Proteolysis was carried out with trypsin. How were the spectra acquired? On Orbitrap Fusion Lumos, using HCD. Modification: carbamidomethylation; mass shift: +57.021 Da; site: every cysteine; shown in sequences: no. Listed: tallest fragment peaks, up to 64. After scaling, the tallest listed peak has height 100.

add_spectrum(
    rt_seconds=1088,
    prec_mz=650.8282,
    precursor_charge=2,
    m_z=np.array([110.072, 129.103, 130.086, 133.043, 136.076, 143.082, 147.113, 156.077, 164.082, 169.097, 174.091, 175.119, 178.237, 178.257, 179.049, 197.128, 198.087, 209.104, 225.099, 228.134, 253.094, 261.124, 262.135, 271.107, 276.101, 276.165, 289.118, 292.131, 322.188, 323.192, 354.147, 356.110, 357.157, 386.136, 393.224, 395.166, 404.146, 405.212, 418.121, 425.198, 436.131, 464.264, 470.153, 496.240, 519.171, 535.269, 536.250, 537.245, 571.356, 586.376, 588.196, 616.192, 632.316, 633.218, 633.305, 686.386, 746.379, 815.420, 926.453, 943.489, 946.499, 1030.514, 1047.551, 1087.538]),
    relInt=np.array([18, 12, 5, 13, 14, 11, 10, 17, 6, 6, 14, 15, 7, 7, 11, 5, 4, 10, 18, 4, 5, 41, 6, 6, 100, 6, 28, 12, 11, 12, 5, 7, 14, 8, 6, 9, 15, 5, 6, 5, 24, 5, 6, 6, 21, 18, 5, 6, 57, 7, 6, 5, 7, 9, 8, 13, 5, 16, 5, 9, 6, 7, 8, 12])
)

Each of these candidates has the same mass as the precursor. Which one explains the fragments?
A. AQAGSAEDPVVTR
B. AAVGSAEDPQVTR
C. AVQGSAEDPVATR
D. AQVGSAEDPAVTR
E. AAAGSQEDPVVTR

The answer is E. Matched b and y ions per candidate: 6 for A, 3 for B, 2 for C, 2 for D and 9 for E.

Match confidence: very strong, 99%
Peak identities: y(1) at 175.119 | y(2) at 276.165 | y(5) at 571.356 | y(6) at 686.386 | y(7) at 815.420 | y(8) at 943.489 | y(9) at 1030.514 | y(10) at 1087.538 | b(2) at 143.082 | y(8)-NH3 at 926.453 | y(10)-H2O(2+) at 535.269